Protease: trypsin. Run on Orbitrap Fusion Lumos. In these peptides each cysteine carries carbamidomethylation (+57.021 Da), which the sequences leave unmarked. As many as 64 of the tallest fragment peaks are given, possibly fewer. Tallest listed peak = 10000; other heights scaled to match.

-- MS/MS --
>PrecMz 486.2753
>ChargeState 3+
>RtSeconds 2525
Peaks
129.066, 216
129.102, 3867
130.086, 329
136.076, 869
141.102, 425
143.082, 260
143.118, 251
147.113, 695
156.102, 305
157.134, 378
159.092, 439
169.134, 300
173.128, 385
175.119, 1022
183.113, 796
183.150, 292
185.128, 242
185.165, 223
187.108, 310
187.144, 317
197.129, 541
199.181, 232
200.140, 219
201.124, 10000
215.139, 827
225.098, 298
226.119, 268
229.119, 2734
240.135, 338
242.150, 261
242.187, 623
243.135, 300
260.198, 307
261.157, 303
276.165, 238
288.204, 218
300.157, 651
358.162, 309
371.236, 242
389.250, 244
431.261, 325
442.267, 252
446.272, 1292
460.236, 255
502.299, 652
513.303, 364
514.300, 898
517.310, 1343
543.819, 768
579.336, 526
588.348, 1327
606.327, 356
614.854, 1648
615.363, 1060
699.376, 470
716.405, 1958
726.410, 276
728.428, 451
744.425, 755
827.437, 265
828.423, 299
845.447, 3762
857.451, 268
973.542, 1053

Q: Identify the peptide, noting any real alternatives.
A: DLAALKEQAAGLTR, firm

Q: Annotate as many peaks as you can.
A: 129.066 [internal AG] | 143.082 [internal AA] | 157.134 [internal LA-CO] | 175.119 [y1] | 185.128 [internal LA] | 187.144 [internal LT-CO] | 197.129 [internal LT-H2O] | 201.124 [a2] | 215.139 [internal LT] | 229.119 [b2] | 242.150 [internal AGL] | 242.187 [internal LK] | 276.165 [y2] | 300.157 [b3] | 389.250 [y3] | 442.267 [internal ALKE] | 446.272 [y4] | 517.310 [y5] | 543.819 [y10^2] | 579.336 [y11^2] | 588.348 [y6] | 614.854 [y12^2] | 699.376 [y7-NH3] | 716.405 [y7] | 827.437 [y8-H2O] | 828.423 [y8-NH3] | 845.447 [y8] | 973.542 [y9]

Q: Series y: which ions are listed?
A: y1, y2, y3, y4, y5, y6, y7, y8, y9, y10, y11 and y12.

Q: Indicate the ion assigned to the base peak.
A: Identity of m/z 201.124: a2 - the first 2 residues (DL), charge 1+, minus CO.

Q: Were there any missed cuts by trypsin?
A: 1: after K6.